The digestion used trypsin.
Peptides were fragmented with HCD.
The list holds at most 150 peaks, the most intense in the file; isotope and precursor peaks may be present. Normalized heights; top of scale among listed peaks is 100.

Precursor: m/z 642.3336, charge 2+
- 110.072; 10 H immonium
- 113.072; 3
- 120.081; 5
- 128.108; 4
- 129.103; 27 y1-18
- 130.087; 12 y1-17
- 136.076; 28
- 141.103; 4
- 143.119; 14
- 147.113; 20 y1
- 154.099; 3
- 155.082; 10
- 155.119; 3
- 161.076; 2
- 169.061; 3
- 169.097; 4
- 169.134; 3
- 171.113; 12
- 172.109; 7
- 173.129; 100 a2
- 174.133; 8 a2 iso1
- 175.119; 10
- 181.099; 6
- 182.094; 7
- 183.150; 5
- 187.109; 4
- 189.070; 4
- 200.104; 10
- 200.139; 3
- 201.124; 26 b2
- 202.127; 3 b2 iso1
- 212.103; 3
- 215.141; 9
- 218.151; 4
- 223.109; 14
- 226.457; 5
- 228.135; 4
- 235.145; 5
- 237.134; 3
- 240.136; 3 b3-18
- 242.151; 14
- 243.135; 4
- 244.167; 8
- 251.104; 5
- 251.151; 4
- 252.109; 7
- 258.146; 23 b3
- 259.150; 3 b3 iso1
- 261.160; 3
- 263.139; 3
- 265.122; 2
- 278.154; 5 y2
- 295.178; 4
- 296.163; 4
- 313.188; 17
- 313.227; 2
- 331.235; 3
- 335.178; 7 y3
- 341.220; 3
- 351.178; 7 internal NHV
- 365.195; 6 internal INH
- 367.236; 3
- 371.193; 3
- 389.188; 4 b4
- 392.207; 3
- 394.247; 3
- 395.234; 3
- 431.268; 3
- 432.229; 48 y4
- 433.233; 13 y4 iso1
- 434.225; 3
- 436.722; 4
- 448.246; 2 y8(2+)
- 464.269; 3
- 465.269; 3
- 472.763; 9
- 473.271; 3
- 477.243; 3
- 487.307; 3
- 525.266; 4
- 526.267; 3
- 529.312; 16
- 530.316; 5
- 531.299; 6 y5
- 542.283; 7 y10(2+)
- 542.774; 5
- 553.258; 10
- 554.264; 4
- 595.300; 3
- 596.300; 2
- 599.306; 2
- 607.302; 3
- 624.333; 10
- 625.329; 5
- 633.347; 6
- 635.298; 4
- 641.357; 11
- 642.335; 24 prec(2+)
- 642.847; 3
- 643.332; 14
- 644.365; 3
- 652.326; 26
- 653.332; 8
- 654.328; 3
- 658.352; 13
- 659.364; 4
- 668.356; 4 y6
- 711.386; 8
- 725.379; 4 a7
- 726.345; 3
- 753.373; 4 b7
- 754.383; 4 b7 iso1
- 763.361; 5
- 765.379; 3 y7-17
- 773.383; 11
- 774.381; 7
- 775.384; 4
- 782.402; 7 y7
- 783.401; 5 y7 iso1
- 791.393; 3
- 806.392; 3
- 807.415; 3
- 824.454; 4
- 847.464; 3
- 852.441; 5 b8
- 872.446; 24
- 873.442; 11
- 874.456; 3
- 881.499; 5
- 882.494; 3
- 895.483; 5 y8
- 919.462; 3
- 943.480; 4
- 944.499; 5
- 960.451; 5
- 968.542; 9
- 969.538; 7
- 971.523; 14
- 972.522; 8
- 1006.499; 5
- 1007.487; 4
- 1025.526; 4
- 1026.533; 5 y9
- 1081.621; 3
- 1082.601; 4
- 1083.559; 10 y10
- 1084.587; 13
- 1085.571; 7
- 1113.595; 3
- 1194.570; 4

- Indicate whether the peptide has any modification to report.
  The answer is no.

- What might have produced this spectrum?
  SIGMINHVPGMK, secure, 99%

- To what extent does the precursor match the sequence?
  Theoretical m/z 642.3336; mass error 0.0 ppm.

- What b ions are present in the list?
  b2, b3, b4, b7 and b8.

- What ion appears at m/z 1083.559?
  Ion y10 is the peak at m/z 1083.559: the last 10 residues (GMINHVPGMK), charge 1+.